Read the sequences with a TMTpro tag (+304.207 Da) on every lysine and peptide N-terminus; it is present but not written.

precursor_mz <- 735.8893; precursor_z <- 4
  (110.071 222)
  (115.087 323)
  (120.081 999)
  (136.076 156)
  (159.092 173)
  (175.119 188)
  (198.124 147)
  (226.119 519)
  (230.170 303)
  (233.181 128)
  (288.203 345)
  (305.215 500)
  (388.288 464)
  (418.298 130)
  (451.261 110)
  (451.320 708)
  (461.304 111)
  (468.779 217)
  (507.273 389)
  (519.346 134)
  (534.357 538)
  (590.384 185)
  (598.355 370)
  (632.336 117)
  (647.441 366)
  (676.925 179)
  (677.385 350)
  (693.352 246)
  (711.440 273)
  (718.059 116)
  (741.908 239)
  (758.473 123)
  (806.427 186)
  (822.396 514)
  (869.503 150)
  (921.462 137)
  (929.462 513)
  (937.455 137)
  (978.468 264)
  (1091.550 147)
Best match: SDWEVKEEMDFPQLM[+15.9949]K [almost certain]
Mods: oxidation on M15 | Molecular formula: C113[13C]21H209N23[15N]6O39S2 | Calculated mass: 2939.5231 Da | Bond coverage: 12 of 15 | Precursor neutral mass: 2939.528 Da | Order taken from the database: S1-D2, M9-D10, P12-Q13
Assignments:
  (110.071 222) (n/a)
  (115.087 323) (n/a)
  (120.081 999) (imm(F))
  (136.076 156) (n/a)
  (159.092 173) (imm(W))
  (175.119 188) (n/a)
  (198.124 147) (PQ-28 internal)
  (226.119 519) (PQ internal)
  (230.170 303) (n/a)
  (233.181 128) (n/a)
  (288.203 345) (n/a)
  (305.215 500) (whole tag)
  (388.288 464) (n/a)
  (418.298 130) (n/a)
  (451.261 110) (n/a)
  (451.320 708) (y1)
  (461.304 111) (n/a)
  (468.779 217) (y5^2)
  (507.273 389) (b2)
  (519.346 134) (n/a)
  (534.357 538) (y2-64)
  (590.384 185) (n/a)
  (598.355 370) (y2)
  (632.336 117) (n/a)
  (647.441 366) (y3-64)
  (676.925 179) (n/a)
  (677.385 350) (b6^2)
  (693.352 246) (b3)
  (711.440 273) (y3)
  (718.059 116) (n/a)
  (741.908 239) (b7^2)
  (758.473 123) (n/a)
  (806.427 186) (b8^2)
  (822.396 514) (b4)
  (869.503 150) (n/a)
  (921.462 137) (b5)
  (929.462 513) (b10^2)
  (937.455 137) (n/a)
  (978.468 264) (n/a)
  (1091.550 147) (n/a)

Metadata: The sample analysed here came from Homo sapiens. The sample: strain: LNCaP; material: nuclear lysate. Enzyme used for proteolysis: trypsin. Instrument: Orbitrap Exploris 480; fragmentation: HCD.